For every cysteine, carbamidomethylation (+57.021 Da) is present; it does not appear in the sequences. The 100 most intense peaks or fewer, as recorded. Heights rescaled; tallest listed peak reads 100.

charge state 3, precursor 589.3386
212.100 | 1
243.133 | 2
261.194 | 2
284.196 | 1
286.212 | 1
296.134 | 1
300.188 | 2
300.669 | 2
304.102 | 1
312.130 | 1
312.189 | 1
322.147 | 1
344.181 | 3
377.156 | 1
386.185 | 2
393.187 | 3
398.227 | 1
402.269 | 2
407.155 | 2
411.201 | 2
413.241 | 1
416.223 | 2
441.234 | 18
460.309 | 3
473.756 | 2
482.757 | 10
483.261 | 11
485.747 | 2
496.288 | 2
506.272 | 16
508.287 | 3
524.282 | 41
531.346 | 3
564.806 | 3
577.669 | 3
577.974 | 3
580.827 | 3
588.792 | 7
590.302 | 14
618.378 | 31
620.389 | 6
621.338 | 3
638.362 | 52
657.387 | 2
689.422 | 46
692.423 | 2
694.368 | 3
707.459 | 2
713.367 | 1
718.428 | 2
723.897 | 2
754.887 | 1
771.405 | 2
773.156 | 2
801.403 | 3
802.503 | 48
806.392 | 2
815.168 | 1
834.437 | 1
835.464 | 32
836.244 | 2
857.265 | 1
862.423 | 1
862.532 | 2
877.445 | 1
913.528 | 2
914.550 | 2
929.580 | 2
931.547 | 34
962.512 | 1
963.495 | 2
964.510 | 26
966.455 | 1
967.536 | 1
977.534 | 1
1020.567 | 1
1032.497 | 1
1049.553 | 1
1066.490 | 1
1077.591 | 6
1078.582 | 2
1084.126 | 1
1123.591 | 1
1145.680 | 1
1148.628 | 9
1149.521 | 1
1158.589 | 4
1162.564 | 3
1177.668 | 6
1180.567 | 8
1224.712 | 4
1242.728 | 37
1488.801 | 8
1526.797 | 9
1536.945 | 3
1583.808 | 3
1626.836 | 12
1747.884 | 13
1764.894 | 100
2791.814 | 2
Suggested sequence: HSVSLPK[+86.0368]ELASATVIK, probability 0.90
Theoretical neutral mass: 1764.9985 Da
Backbone bonds with an ion: 9 of 15
From protein: MICOS complex subunit Mic27 (Apool, Q78IK4)
Species: Mus musculus
Fragment matches: 460.309 -> y4; 531.346 -> y5; 618.378 -> y6; 689.422 -> y7; 802.503 -> y8; 931.547 -> y9; 1145.680 -> y10; 1242.728 -> y11; 411.201 -> b4; 524.282 -> b5; 621.338 -> b6; 835.464 -> b7; 964.510 -> b8; 482.757 -> b8^2; 1077.591 -> b9; 1148.628 -> b10; 913.528 -> y9-H2O; 1224.712 -> y11-H2O; 393.187 -> b4-H2O; 506.272 -> b5-H2O; 473.756 -> b8-H2O^2; 1488.801 -> b14-H2O; 496.288 -> a5; 243.133 -> internal-EL; 284.196 -> internal-PK[+86.0368]-CO; 312.189 -> internal-PK[+86.0368]; 344.181 -> internal-K[+86.0368]E; 441.234 -> internal-PK[+86.0368]E; 483.261 -> b8^2 M+1

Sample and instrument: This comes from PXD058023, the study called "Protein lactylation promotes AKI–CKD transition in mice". Species sampled: Mus musculus. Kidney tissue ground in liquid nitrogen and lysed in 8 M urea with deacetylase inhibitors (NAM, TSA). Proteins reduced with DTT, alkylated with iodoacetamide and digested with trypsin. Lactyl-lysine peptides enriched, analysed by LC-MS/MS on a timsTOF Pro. The sample: material: kidney. The protease used was trypsin. The peptides were measured on timsTOF Pro. The peak lists were processed by MaxQuant, which moves fragments of known charge to their 1+ m/z.